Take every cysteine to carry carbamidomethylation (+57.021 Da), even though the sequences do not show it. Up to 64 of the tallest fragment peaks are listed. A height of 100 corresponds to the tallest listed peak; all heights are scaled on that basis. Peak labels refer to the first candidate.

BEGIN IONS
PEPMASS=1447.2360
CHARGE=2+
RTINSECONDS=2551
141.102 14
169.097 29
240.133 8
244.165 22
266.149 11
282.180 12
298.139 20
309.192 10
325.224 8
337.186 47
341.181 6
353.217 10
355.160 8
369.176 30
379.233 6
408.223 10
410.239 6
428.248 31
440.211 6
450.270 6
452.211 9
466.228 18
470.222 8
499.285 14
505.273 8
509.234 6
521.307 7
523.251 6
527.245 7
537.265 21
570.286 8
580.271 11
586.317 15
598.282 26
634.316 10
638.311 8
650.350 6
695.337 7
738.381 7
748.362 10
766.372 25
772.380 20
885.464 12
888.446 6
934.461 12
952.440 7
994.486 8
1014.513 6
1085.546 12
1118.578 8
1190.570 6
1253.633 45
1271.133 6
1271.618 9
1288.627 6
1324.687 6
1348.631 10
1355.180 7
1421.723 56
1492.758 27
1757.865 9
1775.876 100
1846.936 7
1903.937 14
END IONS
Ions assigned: 244.17: y2 +PK, 428.25: y4 +PS, 499.29: y5 +A, 586.32: y6 +S, 772.38: y8 +GE, 885.46: y9 +L, 1014.51: y10 +E, 1085.55: y11 +A, 1253.63: y13 +PA, 1421.72: y15 +PA, 1492.76: y16 +A, 1775.88: y19 +PGE, 888.45: y19 2+, 1903.94: y21 +GA, 1271.13: y28 2+, 1355.18: y30 2+ +PA, 282.18: b3 +LAP, 353.22: b4 +A, 450.27: b5 +P, 521.31: b6 +A, 1118.58: b13, 410.24: y4-H2O, 1757.87: y19-H2O, 994.49: y22-NH3 2+, 325.22: a4, 141.10: AP-CO internal, 169.10: AP internal, 240.13: APA internal, 266.15: PAP internal, 298.14: PAE internal, 337.19: APAP internal, 355.16: APGE internal, 369.18: APAE internal, 408.22: PAPAA internal, 452.21: PGEAP internal, 466.23: PAPAE internal, 470.22: PAEAT internal, 505.27: PAPAPA internal, 523.25: PGEAPA internal, 527.25: PAEATG internal, 537.27: PAPAEA internal
Rank 1: LAPAPAPAEATGAPGEAPAPAAELGESAPSPK [0.99]
PTMs: none | Matched intensity: 77% | Backbone bonds with an ion: 18 of 31 | Source protein: Myosin-binding protein C, cardiac-type (MYBPC3, Q14896) | Location: 104-135 | Organism: Homo sapiens

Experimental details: The origin of the sample is Homo sapiens. Conditions of this sample: clinical group: histologically normal; time: fetal; material: heart; extract: basic reversed-phase peptide fractionation; method: basic reversed-phase fractionation, LTQ Orbitrap Elite; fraction: 27. Fragmentation: HCD.